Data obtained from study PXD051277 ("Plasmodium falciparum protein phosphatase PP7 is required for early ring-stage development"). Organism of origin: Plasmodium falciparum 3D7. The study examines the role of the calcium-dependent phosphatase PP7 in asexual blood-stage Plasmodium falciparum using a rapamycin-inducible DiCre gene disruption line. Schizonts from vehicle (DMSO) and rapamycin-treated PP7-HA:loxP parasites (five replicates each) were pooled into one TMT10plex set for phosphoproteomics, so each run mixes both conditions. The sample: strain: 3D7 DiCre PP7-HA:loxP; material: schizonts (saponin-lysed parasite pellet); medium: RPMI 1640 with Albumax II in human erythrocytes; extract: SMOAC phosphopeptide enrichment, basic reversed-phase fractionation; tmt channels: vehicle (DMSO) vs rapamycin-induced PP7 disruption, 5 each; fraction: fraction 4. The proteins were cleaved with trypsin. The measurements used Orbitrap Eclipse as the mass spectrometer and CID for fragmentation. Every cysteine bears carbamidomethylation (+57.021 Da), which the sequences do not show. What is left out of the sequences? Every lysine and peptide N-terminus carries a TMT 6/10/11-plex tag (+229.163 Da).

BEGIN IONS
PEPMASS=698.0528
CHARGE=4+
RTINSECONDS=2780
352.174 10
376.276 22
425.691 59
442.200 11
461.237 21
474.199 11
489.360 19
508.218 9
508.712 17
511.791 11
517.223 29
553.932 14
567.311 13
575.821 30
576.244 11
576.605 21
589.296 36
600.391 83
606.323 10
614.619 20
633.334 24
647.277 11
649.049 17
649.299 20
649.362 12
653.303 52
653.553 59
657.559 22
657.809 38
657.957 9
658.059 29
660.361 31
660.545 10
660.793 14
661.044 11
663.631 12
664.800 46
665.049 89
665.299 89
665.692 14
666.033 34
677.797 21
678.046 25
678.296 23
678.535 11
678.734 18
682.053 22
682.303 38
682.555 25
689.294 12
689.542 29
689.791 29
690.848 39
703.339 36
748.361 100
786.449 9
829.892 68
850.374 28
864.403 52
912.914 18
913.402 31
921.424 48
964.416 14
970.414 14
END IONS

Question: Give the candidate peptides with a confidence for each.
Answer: ACQNM[+15.9949]NS[+79.9663]YDDDQHVCHLK [very strong]

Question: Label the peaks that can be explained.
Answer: y1 at 376.28; b2 at 461.24; y2 at 489.36; y6^2+ at 511.79; y7-17^2+ at 567.31; y7^2+ at 575.82; b3 at 589.30; y8^2+ at 633.33; y13^3+ at 647.28; parent-64^4+ at 682.05; parent-64^4+ iso1 at 682.30; parent-64^4+ iso2 at 682.56; y9^2+ at 690.85; b4 at 703.34; y10^2+ at 748.36; y4 at 786.45; y11^2+ at 829.89; b5 at 850.37; y12-98^2+ at 864.40; y13-98^2+ at 921.42; b6 at 964.42; y13^2+ at 970.41

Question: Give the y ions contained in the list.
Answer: y1, y2, y4, y6, y7, y8, y9, y10, y11 and y13.

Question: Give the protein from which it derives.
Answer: Phd finger protein, putative (PF3D7_0310200, O77336), residues 368 to 385.

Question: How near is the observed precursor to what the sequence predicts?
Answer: The calculated value is m/z 698.0525, and the resulting error is +0.4 ppm.

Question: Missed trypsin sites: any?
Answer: There are none.